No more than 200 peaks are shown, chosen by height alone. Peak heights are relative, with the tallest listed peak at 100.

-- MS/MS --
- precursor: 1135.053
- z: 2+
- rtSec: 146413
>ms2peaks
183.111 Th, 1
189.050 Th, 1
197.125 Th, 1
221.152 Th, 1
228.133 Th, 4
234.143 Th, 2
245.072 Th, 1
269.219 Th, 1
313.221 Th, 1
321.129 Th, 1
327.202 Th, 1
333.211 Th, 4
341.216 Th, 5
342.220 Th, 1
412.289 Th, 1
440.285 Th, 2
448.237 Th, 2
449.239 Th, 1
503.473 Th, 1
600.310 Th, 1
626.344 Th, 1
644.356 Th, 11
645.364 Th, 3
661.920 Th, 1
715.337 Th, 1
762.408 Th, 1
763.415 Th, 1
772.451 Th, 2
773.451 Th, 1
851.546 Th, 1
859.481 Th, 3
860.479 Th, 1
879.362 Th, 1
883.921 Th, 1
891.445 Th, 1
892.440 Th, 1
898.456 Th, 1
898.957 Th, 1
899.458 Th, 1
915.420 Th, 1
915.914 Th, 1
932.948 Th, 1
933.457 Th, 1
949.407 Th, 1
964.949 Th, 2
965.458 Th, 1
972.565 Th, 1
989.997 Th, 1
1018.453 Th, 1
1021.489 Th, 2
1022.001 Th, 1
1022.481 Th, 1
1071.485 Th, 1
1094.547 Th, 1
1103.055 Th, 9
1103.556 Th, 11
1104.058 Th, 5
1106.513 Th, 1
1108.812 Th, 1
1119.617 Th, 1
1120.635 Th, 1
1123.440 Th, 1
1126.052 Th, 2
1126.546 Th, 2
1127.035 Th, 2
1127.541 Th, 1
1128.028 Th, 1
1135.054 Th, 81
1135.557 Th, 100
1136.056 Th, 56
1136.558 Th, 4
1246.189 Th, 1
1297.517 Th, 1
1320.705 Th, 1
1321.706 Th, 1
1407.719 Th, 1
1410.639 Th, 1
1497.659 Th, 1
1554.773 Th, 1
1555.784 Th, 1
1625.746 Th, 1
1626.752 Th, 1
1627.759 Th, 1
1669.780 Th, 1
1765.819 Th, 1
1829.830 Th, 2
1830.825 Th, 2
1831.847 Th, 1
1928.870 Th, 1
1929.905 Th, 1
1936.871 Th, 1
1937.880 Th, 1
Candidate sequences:
#1 GAVLVC(+57.02)DM(+15.99)SSNFLSKPVDVSK (confidence 0.99)
Mods: carbamidomethylation on C6 and oxidation on M8; Elemental formula: C97H161N25O33S2; Matched intensity: 93%; Bonds covered: 13 of 20; Protein: Phosphoserine aminotransferase (PSAT1, Q9Y617); Taxon: Homo sapiens; Order not shown by the fragments: G1-V3, M8-S9, S10-F12, P16-V17, S20-K21
Explained peaks: y2 +SK at 234.143, y3 +V at 333.211, y4 +D at 448.237, y6 +PV at 644.356, y7 +K at 772.451, y8 +S at 859.481, y9 +L at 972.565, y12 +SNF at 1320.705, y14 +M(+15.99)S at 1554.773, y15 +D at 1669.780, y16 +C(+57.02) at 1829.830, y16 2+ at 915.420, y17 2+ +V at 964.949, y18 2+ +L at 1021.489, b3 +GAV at 228.133, b4 +L at 341.216, b5 +V at 440.285, b6 +C(+57.02) at 600.310, b7 +D at 715.337, b9 +M(+15.99)S at 949.407, b13 at 1410.639, b14 +S at 1497.659, b15 +K at 1625.746, y6-H2O at 626.344, y16-CH4SO at 1765.819, y17-CH4SO 2+ at 932.948, a4 at 313.221, a5 at 412.289, prec-CH4SO 2+ at 1103.055, prec-H2O 2+ at 1126.052, prec 2+ at 1135.054, internal PV at 197.125, b4 iso1 at 342.220, y4 iso1 at 449.239, y6 iso1 at 645.364, y7 iso1 at 773.451, y8 iso1 at 860.479, y16 2+ iso1 at 915.914, y17-CH4SO 2+ iso1 at 933.457, y17 2+ iso1 at 965.458, prec-CH4SO 2+ iso1 at 1103.556, prec-CH4SO 2+ iso2 at 1104.058, prec-H2O 2+ iso1 at 1126.546, prec 2+ iso1 at 1135.557, prec 2+ iso2 at 1136.056, prec 2+ iso3 at 1136.558, y12 iso1 at 1321.706, y14 iso1 at 1555.784, b15 iso1 at 1626.752, b15 iso2 at 1627.759, y16 iso1 at 1830.825

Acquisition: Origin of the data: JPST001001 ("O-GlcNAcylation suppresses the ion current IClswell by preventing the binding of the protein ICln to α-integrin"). The analysed material came from Homo sapiens. The peptides come from proteins digested with trypsin. Run on Q Exactive.